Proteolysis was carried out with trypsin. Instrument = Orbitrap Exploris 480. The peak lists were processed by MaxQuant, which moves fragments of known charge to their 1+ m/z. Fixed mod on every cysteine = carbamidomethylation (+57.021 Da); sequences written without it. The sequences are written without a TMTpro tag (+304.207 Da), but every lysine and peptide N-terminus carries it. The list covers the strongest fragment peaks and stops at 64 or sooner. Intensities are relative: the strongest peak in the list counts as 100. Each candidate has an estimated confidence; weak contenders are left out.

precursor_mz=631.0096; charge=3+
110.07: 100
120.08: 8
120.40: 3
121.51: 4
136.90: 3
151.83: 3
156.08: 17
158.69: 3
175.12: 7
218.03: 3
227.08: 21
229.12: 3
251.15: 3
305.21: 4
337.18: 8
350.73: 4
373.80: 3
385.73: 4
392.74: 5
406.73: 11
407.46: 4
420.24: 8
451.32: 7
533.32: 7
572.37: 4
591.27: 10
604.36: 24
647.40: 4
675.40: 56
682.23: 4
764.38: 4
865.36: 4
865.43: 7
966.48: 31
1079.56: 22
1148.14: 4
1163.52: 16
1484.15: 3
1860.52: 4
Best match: DIAAHLTTQQFWR
Match confidence: very strong
Runners-up: none close
Formula: C80[13C]7H132N22[15N]2O23
Calculated mass: 1890.0073 Da
Precursor error: -0.2 ppm
Share of listed intensity explained: 67%
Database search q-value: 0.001
Order not shown by the fragments: Q9-W12
What each peak is:
110.07: immonium H
675.40: b4
966.48: y7
604.36: b3
1079.56: y8
406.73: b5(2+)
120.08: immonium F
420.24: b1
175.12: y1
865.43: y6
533.32: b2
764.38: y5
305.21: whole tag
647.40: a4
251.15: internal HL